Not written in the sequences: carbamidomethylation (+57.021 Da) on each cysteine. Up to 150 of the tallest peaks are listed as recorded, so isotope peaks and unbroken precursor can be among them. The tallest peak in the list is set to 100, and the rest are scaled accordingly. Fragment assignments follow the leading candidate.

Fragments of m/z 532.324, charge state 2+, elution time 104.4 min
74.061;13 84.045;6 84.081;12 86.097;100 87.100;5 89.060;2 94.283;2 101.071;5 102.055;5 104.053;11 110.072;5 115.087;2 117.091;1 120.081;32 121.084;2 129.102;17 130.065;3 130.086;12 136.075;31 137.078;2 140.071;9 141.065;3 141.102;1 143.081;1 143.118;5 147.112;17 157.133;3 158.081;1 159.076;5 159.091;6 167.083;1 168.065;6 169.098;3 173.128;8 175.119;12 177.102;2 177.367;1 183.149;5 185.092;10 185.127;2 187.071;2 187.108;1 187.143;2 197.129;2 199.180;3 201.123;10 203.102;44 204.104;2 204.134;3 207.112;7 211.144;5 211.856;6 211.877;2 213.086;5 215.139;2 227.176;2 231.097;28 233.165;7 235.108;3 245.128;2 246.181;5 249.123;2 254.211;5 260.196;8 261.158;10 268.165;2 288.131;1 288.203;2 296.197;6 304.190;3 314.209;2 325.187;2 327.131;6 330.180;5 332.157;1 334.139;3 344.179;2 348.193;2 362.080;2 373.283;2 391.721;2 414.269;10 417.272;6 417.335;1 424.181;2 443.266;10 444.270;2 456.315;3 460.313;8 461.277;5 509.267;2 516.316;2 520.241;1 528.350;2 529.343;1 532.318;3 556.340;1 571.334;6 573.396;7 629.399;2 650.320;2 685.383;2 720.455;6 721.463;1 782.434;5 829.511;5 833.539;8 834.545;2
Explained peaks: 147.11: y1 | 260.20: y2 | 373.28: y3 | 460.31: y4 | 573.40: y5 | 720.46: y6 | 833.54: y7 | 417.27: y7²⁺ | 231.10: b2 | 344.18: b3 | 129.10: y1-H2O | 130.09: y1-NH3 | 213.09: b2-H2O | 74.06: a1 | 203.10: a2 | 532.32: parent²⁺ | 173.13: internal IS-CO | 199.18: internal LI-CO | 201.12: internal IS | 227.18: internal LI | 233.17: internal LF-CO | 261.16: internal LF | 296.20: internal ISL-H2O | 314.21: internal ISL | 330.18: internal FIS-H2O | 348.19: internal FIS | 461.28: internal LFIS | 84.05: immonium E-H2O | 84.08: immonium K-NH3 | 86.10: immonium L/I | 102.06: immonium E | 120.08: immonium F | 87.10: immonium L/I M+1 | 121.08: immonium F M+1 | 204.10: a2 M+1 | 721.46: y6 M+1 | 834.55: y7 M+1
Sequence: TELFISLIK
Probability: 99%
Mods: none | Formula: C51H86N10O14 | Monoisotopic mass: 1062.6325 Da | Share of listed intensity explained: 60% | Backbone bonds with an ion: 7 of 8 | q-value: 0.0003 | Residues the ladder does not order: T1-E2

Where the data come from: The digesting enzyme was trypsin. The spectra were recorded on Q Exactive HF.